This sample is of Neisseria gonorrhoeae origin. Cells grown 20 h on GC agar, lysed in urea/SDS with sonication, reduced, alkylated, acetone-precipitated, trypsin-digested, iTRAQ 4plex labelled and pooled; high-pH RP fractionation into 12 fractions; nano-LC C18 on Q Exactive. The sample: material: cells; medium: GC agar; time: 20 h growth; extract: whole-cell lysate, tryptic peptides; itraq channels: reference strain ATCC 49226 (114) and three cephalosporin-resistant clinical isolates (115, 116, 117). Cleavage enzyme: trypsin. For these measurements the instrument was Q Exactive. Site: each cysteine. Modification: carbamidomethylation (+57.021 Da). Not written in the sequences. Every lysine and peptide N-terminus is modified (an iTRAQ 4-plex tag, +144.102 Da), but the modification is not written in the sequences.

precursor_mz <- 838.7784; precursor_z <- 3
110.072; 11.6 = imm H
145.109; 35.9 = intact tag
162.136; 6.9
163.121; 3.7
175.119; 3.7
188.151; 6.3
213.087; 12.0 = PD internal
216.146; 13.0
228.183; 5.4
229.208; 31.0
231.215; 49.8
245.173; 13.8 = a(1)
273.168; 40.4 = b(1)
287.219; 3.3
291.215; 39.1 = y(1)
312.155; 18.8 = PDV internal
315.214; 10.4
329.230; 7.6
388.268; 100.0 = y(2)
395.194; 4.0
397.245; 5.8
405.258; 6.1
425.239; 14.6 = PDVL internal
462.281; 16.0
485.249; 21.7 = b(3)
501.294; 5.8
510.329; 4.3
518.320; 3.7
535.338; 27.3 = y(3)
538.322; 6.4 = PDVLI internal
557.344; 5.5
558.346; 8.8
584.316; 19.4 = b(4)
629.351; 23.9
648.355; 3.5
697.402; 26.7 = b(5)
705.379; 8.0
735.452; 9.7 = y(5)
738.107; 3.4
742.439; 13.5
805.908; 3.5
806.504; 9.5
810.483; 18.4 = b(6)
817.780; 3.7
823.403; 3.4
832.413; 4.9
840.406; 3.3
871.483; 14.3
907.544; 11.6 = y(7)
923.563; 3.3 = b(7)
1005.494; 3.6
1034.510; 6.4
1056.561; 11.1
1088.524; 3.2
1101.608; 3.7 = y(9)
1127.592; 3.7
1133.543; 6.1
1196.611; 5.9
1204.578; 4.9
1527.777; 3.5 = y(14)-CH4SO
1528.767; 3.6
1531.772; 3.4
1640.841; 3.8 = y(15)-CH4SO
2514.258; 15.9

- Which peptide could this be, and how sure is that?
  QPDVLILGM[Oxidation]GNDGHTASIFPK
Est. probability: 99%